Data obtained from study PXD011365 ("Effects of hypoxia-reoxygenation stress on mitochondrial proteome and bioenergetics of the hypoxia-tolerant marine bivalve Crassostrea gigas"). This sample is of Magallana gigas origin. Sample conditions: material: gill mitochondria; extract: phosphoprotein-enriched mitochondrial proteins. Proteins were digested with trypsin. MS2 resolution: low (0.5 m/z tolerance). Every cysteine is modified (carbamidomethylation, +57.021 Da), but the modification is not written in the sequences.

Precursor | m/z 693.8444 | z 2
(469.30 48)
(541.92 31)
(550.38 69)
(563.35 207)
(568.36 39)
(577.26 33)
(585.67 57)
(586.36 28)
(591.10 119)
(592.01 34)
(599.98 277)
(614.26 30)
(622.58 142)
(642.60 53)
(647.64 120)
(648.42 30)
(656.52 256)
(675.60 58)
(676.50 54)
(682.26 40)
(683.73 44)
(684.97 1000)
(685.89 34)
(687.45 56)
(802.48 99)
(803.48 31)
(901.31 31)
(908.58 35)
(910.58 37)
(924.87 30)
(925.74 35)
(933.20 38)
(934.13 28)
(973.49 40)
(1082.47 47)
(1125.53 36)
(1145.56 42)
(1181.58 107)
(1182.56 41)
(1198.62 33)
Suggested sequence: QIEDVDGGREVLG 0.99
Modifications: none
Chemical formula: C57H95N17O23
Calculated monoisotopic mass: 1385.6787 Da
Mass error: -3.2 ppm
Explained intensity: 59%
Bonds covered: 5 of 12
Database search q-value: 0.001
Precursor neutral mass: 1385.674 Da
Peak annotations: 469.30 b4-NH3, 568.36 b5-NH3, 599.98 b11++, 656.52 b12++, 682.26 b6-H2O, 684.97 prec-H2O++, 687.45 y7, 802.48 y8, 803.48 y8 13C, 1082.47 b10-NH3, 1145.56 y11, 1181.58 b11-NH3, 1182.56 b11-NH3 13C, 1198.62 b11